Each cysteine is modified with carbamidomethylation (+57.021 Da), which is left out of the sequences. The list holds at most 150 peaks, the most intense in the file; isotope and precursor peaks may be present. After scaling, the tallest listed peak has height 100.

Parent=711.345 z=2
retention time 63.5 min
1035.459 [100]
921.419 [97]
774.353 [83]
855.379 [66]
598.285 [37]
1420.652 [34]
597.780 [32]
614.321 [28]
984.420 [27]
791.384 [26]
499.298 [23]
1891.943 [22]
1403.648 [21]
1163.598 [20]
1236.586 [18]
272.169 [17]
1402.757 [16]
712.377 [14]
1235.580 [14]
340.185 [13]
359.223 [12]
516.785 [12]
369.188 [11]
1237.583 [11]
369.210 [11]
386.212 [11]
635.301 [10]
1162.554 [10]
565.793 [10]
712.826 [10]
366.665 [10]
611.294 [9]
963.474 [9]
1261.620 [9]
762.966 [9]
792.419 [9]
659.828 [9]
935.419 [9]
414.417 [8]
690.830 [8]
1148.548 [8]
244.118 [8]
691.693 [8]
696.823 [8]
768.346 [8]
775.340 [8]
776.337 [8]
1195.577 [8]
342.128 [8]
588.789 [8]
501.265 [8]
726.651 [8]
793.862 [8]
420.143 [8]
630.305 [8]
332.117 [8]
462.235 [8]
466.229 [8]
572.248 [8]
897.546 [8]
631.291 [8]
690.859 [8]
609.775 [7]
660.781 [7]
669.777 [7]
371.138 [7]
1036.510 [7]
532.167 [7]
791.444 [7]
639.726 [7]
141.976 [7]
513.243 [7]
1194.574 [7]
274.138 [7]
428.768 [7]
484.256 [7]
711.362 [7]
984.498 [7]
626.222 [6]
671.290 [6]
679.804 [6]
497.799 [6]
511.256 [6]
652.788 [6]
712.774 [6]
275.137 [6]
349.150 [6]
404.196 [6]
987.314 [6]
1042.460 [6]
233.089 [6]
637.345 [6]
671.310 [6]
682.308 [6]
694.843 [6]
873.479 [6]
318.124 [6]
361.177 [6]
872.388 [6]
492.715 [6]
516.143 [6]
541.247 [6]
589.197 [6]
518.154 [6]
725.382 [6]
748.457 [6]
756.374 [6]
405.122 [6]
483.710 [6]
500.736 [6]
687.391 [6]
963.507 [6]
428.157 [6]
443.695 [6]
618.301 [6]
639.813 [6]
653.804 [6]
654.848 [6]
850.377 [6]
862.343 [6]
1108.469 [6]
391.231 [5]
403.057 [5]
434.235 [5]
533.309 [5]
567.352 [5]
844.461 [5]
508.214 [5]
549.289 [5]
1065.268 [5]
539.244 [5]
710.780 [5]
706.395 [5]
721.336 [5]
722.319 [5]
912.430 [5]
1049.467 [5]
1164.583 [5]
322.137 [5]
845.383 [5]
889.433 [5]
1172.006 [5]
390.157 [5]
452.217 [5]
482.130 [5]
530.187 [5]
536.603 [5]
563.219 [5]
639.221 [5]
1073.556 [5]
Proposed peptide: SVSLNFCDLNPR - confident
Modified residues: only the fixed ones | Molecular formula: C60H96N18O20S | Explained intensity: 29%
Fragment ions: y2 at 272.169 | y3 at 386.212 | y4 at 499.298 | y5 at 614.321 | y6 at 774.353 | y7 at 921.419 | y8 at 1035.459 | y9 at 1148.548 | y10 at 1235.580 | y10^2 at 618.301 | b3 at 274.138 | b5 at 501.265 | y3-NH3 at 369.188 | y10-NH3^2 at 609.775 | b4-H2O at 369.210 | int SLNF at 462.235 | y10 isotope at 1236.586 | y10 2nd isotope at 1237.583

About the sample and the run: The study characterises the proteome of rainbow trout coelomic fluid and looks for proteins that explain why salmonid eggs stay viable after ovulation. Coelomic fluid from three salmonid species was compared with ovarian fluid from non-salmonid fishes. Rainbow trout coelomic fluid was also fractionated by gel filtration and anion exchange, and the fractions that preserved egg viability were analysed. Protein digestion was performed with trypsin. The spectra were recorded on timsTOF Pro.